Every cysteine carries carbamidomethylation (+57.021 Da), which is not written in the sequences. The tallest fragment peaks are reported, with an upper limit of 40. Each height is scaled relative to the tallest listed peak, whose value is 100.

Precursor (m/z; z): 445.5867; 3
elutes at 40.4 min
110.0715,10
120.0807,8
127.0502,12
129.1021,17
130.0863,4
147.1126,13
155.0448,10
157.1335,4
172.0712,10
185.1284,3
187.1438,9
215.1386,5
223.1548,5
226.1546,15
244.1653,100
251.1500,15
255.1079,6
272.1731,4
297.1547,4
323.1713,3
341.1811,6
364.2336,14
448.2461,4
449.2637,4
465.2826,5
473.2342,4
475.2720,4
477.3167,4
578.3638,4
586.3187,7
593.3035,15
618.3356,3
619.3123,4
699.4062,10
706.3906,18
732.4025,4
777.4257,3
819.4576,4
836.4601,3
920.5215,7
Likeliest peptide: GNTLLHIINDPK [99%]
Theoretical neutral mass: 1333.7354 Da
Error: +2.1 ppm
Intensity explained: 74%
Bonds covered: 8 of 11
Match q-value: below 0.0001
Protein match: VPS9 domain-containing protein (SMACR_04942, A0A8S8ZCM2)
Residues: 816-827
Taxon: Sordaria macrospora
Stretches of unproven order: G1-N2, T3-L4, N9-D10
Assigned peaks: 147.1126 = y1, 244.1653 = y2, 473.2342 = y4, 586.3187 = y5, 699.4062 = y6, 836.4601 = y7, 475.2720 = y8^2, 172.0712 = b2, 129.1021 = y1-18, 130.0863 = y1-17, 226.1546 = y2-18, 341.1811 = y3-18, 155.0448 = b2-17, 255.1079 = b3-18, 618.3356 = b6-18, 619.3123 = b6-17, 732.4025 = b7-17, 187.1438 = internal-TL-28, 215.1386 = internal-TL, 223.1548 = internal-LH-28, 251.1500 = internal-LH, 364.2336 = internal-LLH, 465.2826 = internal-TLLH, 477.3167 = internal-LLHI, 110.0715 = Imm-H

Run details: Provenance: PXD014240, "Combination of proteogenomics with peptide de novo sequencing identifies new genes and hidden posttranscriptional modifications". The origin of the sample is Sordaria macrospora. The digestion used trypsin.